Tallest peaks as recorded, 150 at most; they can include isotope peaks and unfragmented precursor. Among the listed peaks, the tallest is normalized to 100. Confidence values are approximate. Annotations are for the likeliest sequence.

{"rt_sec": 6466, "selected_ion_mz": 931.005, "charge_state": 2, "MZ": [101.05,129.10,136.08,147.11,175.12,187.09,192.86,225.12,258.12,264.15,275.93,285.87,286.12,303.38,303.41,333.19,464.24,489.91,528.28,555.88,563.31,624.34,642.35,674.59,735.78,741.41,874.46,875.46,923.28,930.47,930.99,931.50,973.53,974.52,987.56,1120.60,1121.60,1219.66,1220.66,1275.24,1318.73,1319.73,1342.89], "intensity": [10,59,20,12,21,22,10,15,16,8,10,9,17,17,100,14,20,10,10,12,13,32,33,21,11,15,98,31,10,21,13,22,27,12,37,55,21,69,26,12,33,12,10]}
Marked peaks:
147.11	y1
464.24	y4
563.31	y5
874.46	y8
973.53	y9
1120.60	y10
1219.66	y11
1318.73	y12
642.35	b6
741.41	b7
987.56	b9
129.10	y1-H2O
225.12	b2-H2O
624.34	b6-H2O
875.46	y8 isotope
1121.60	y10 isotope
1220.66	y11 isotope
1319.73	y12 isotope
Possible sequences:
- ELGDKVVFVPVDVTSEK [0.99]
Modified residues: none
Elemental formula: C84H137N19O28
Share of listed intensity explained: 58%
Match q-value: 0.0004

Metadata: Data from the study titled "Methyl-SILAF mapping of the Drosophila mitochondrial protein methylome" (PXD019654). Species sampled: Drosophila melanogaster. Proteins were digested with trypsin. Note that fragmentation was by HCD.